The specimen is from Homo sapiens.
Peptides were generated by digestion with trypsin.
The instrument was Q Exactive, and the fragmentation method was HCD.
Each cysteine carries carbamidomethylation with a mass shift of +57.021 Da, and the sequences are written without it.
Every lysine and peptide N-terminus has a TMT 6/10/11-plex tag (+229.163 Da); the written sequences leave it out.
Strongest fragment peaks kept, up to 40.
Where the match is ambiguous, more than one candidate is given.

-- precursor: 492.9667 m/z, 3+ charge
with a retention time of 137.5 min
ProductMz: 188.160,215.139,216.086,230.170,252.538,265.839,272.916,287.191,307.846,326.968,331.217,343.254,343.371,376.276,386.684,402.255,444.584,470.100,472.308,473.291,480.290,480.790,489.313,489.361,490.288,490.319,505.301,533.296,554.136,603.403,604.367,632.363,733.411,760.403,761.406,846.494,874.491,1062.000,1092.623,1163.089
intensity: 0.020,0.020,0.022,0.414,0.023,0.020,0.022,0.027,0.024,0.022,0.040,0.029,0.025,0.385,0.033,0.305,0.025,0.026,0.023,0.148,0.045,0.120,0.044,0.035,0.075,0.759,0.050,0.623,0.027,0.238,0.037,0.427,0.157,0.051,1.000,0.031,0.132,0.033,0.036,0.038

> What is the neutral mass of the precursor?
With 1.00728 as the proton mass, (m/z − 1.00728) × 3 = 1475.878 Da.

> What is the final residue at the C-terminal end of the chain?
Lysine (K).

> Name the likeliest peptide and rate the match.
TAMVELINK (99%)

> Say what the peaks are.
whole tag 230.170 | b1 331.217 | y1 376.276 | b2 402.255 | y2-H2O 472.308 | y2-NH3 473.291 | y2 490.319 | a3 505.301 | b3 533.296 | y3 603.403 | a4 604.367 | b4 632.363 | a5 733.411 | b5 761.406 | a6 846.494 | b6 874.491

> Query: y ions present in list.
y1, y2 and y3.

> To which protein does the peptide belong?
Conserved oligomeric Golgi complex subunit 2 (COG2, Q14746), residues 58 to 66.

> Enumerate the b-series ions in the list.
b1, b2, b3, b4, b5 and b6.

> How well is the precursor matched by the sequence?
Computed m/z 492.9669, giving -0.3 ppm error.